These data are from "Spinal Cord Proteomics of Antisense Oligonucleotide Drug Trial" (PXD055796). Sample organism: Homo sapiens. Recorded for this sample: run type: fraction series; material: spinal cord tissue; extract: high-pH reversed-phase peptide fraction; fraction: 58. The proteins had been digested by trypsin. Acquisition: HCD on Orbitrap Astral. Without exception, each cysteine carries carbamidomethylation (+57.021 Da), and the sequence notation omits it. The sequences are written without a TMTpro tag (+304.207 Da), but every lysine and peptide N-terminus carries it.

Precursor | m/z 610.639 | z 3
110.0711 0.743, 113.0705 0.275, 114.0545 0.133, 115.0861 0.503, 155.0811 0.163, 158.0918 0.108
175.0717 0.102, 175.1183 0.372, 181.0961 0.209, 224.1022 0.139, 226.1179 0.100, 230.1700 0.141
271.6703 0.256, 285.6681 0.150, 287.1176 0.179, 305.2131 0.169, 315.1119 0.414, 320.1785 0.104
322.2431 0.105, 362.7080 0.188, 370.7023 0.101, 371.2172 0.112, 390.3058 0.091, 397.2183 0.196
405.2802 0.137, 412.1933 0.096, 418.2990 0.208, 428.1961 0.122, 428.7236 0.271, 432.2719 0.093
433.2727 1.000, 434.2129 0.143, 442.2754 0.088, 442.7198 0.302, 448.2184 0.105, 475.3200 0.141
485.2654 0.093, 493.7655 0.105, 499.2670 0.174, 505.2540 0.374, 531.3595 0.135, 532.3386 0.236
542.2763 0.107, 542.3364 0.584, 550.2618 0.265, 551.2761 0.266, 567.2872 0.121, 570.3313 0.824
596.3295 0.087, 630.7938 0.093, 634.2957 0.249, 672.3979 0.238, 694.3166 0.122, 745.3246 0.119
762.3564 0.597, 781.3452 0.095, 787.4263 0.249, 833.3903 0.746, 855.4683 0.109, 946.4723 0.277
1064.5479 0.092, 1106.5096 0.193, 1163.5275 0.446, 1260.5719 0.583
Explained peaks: {"y1": 175.12, "y3": 434.21, "y4": 505.25, "y5": 634.30, "y6": 762.36, "y7": 833.39, "y8": 946.47, "y9": 1106.51, "y10": 1163.53, "y11": 1260.57, "y11++": 630.79, "b1": 433.27, "b2": 570.33, "b2++": 285.67, "b4++": 362.71, "b5++": 442.72, "b6++": 499.27, "y1-NH3": 158.09, "y6-NH3": 745.32, "a1": 405.28, "a2": 542.34, "internal PG": 155.08, "internal PGC": 315.11, "internal PGCL": 428.20, "immonium H": 110.07, "whole tag": 305.21}
Best hit: QHPGCLAQEACVR
Conf.: near certain, 99%
Elemental formula: C69[13C]7H125N23[15N]2O23S2
Calculated monoisotopic mass: 1828.8997 Da
Intensity explained: 60%
Bond coverage: 11 of 12
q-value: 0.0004
Neutral mass: 1828.895 Da
Order taken from the database: C11-V12